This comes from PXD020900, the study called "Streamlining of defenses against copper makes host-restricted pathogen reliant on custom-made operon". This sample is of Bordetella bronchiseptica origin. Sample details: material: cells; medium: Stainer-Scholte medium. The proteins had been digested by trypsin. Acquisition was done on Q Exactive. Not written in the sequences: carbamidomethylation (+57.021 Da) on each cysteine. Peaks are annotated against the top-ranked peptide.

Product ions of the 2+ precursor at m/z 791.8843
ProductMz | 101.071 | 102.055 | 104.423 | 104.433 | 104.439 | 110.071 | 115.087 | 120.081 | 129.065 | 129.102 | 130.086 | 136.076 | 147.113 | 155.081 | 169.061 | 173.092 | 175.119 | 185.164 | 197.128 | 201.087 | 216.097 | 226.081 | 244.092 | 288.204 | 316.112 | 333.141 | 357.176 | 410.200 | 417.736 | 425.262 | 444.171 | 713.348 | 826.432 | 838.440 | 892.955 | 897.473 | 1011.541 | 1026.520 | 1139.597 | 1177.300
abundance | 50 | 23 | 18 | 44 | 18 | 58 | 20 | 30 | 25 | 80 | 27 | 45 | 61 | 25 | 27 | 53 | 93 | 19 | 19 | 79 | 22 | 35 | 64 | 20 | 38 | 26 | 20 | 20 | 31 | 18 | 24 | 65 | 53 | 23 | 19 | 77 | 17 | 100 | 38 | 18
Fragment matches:
Q immonium: 101.07
E immonium: 102.06
H immonium: 110.07
a2: 173.09
y1: 175.12
b2: 201.09
int. DQ-CO: 216.10
int. DQ: 244.09
y2: 288.20
b3: 316.11
int. DQL: 357.18
y3: 425.26
b4: 444.17
y5: 713.35
y6: 826.43
y7: 897.47
y8: 1026.52
y9: 1139.60
Proposed peptide: AEDQLEALCQHIR [99%]
Formula: C65H107N21O23S
Monoisotopic mass: 1581.7569 Da
Precursor mass error: -1.8 ppm
Bond coverage: 10 of 12
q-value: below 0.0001
Measured neutral mass: 1581.754 Da